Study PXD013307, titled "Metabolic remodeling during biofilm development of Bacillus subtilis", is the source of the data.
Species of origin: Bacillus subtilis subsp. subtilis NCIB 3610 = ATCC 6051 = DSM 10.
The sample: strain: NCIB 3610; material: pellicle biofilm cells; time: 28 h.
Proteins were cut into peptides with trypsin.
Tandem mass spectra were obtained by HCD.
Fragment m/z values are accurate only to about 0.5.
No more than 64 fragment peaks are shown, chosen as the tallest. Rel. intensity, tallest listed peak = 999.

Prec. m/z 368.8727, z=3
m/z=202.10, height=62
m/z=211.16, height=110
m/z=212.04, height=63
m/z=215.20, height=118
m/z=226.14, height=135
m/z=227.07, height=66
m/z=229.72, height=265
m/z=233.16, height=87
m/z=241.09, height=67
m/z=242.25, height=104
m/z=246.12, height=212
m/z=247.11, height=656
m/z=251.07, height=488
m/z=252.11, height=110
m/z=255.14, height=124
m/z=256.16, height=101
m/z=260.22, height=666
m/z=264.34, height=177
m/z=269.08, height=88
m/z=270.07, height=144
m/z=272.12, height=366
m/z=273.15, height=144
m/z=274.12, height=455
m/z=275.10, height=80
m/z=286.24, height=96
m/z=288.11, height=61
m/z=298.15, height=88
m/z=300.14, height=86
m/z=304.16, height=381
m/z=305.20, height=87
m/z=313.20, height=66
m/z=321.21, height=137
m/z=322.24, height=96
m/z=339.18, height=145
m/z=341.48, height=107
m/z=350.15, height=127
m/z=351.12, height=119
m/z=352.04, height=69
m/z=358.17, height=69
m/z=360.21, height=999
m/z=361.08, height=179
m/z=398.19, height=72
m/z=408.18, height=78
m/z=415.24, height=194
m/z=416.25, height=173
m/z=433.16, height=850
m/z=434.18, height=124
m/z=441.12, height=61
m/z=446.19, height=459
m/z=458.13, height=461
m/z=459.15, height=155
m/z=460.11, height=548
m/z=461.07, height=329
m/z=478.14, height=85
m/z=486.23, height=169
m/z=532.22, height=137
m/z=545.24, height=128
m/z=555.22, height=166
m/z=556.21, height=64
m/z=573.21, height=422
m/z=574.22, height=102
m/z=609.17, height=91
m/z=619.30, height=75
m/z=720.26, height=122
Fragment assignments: y2 +ER 304.16 | y3 +E 433.16 | y4 +V 532.22 | y5 +S 619.30 | b2 +KP 226.14 | b3 +L 339.18 | b4 +F 486.23 | b5 +S 573.21 | b3-H2O 321.21 | y3 iso1 434.18 | b5 iso1 574.22
What it could be:
* KPLFSVEER (99%)
PTMs: none
Bond coverage: 6 of 8
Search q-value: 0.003
Organism: Bacillus subtilis